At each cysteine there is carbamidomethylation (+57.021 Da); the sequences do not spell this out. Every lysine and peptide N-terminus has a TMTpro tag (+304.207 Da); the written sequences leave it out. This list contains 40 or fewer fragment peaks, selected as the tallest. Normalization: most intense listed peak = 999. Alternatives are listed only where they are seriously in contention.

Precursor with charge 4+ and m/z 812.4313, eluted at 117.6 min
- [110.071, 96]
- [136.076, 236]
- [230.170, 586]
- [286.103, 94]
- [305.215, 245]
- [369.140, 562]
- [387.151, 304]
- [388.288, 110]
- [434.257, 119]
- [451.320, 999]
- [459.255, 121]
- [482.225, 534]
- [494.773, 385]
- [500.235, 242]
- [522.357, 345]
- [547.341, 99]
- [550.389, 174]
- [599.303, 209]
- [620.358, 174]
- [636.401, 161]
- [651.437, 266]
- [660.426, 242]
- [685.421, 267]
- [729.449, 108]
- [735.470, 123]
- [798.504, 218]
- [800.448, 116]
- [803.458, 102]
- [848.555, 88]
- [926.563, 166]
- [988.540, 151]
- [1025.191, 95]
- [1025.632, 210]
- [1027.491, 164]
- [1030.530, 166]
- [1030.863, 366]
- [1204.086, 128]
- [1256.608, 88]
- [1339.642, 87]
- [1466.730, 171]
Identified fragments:
451.320  y1+ +K
685.421  y3+ +SF
800.448  y4+ +D
620.358  b3+ +SVE
136.076  Y immonium
305.215  tag ion
Possible sequences: {"SVEYCAMRDEINELKDSFK": "60%"}
Neutral mass: 3245.696 Da
Probably mixed in: LQEQNAIDMEIIVNAK, charge 3, m/z 813.12; its peaks: y2+ 522.357, y3+ 636.401, y4+ 735.470, b4+ 803.458, y5+ 848.555, b6+ 988.540

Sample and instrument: The origin of the sample is Homo sapiens. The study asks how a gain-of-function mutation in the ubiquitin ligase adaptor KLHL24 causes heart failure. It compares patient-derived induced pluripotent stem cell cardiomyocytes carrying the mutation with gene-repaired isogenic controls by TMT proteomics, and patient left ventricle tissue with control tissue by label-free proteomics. Proteins were proteolysed with trypsin. Precursors were fragmented using HCD; instrument: Orbitrap Exploris 480.